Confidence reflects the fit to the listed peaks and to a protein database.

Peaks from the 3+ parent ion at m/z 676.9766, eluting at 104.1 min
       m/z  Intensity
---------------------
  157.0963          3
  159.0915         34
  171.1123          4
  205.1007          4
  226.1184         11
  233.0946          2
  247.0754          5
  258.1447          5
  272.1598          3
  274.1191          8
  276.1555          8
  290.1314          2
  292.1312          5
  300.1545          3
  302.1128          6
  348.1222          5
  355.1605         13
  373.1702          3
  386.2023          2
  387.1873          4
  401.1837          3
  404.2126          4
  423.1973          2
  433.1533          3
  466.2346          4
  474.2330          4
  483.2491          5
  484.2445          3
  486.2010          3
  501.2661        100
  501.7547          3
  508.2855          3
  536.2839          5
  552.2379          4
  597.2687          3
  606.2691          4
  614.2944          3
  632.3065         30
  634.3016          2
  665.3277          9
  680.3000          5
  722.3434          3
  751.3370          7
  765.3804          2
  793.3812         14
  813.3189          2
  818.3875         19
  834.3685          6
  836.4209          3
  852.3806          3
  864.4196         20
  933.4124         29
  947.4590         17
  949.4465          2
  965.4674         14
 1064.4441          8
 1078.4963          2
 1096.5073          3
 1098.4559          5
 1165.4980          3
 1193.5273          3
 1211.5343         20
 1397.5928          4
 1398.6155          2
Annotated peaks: 501.2661 [y4], 159.0915 [W immonium], 632.3065 [y5], 933.4124 [y7], 1211.5343 [b12], 864.4196 [b9], 818.3875 [y6], 947.4590 [b10-H2O], 793.3812 [b8], 965.4674 [b10], 355.1605 [internal PQE], 226.1184 [internal PQ], 665.3277 [b6], 276.1555 [y2], 274.1191 [internal DW-CO], 1064.4441 [y8], 302.1128 [internal DW], 536.2839 [b5], 258.1447 [y2-H2O], 247.0754 [internal MD], 348.1222 [internal TMD], 171.1123 [b2], 205.1007 [internal TM-CO], 387.1873 [y3-NH3], 404.2126 [y3], 474.2330 [b10-H2O++], 606.2691 [b12++], 433.1533 [internal MDW], 722.3434 [b7], 614.2944 [y5-H2O], 508.2855 [a5], 836.4209 [a9], 1193.5273 [b12-H2O], 401.1837 [y6-NH3++], 300.1545 [b3], 486.2010 [internal MPQE], 272.1598 [a3], 1096.5073 [b11], 484.2445 [y4-NH3], 1165.4980 [y9], 597.2687 [b12-H2O++], 423.1973 [internal GEVH], 233.0946 [internal TM], 386.2023 [y3-H2O], 1078.4963 [b11-H2O]
Peptide: IGEVHEGAATMDWMPQEK
Probability correct: 99%
Chemical formula: C87H133N23O29S2; Bonds covered: 14 of 17; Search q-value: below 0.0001; Protein: Elongation factor G (fusA, O66428); Location: 40-57

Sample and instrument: Biological source: Aquifex aeolicus. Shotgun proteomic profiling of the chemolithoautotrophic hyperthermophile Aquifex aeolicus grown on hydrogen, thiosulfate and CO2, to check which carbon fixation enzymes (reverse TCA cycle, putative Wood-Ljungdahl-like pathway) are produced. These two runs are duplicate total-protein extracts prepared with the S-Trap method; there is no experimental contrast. Sample conditions: strain: VF5; material: cells; medium: SME mineral medium with thiosulfate under H2/CO2; time: late exponential phase; extract: total protein extract (5% SDS), S-Trap digestion. The protein sample was treated with trypsin for digestion. Instrument and fragmentation method: Q Exactive, HCD.